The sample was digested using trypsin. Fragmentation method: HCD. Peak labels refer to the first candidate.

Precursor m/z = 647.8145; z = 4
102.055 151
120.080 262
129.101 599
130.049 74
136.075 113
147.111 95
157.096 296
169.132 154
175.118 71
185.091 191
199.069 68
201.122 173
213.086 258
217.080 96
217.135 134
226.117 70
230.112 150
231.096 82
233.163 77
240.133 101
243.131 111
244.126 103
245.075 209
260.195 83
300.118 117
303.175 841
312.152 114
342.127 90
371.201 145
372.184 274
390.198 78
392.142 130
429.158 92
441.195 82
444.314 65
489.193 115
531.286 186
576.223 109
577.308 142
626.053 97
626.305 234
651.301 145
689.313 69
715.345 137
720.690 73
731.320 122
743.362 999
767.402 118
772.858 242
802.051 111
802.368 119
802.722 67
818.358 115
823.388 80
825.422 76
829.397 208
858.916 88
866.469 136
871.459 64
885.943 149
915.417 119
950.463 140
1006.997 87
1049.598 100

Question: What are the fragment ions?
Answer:
m/z 102.055: imm. E
m/z 120.080: imm. F
m/z 157.096: a2
m/z 175.118: y1
m/z 185.091: b2
m/z 213.086: internal-PD
m/z 217.080: internal-DE-28
m/z 243.131: internal-LE
m/z 244.126: internal-DK
m/z 245.075: internal-DE
m/z 300.118: b3
m/z 303.175: y2
m/z 342.127: internal-PDE
m/z 372.184: y6^2+
m/z 390.198: internal-EFL
m/z 392.142: internal-DEF
m/z 429.158: b4
m/z 441.195: internal-PDID
m/z 489.193: internal-PDEF
m/z 531.286: y4
m/z 576.223: b5
m/z 626.053: y21^4+
m/z 626.305: y21^4+ isotope
m/z 651.301: y11^2+
m/z 689.313: b6
m/z 715.345: y12^2+
m/z 720.690: y18^3+
m/z 731.320: internal-PDEFLE
m/z 743.362: y6
m/z 772.858: y13^2+
m/z 802.051: y20^3+
m/z 818.358: b7
m/z 829.397: y14^2+
m/z 871.459: y7
m/z 885.943: y15^2+
m/z 950.463: y16^2+
m/z 1006.997: y17^2+

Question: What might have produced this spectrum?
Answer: SPDEFLEIIDKADDEKPDIDQR
Estimated confidence: very high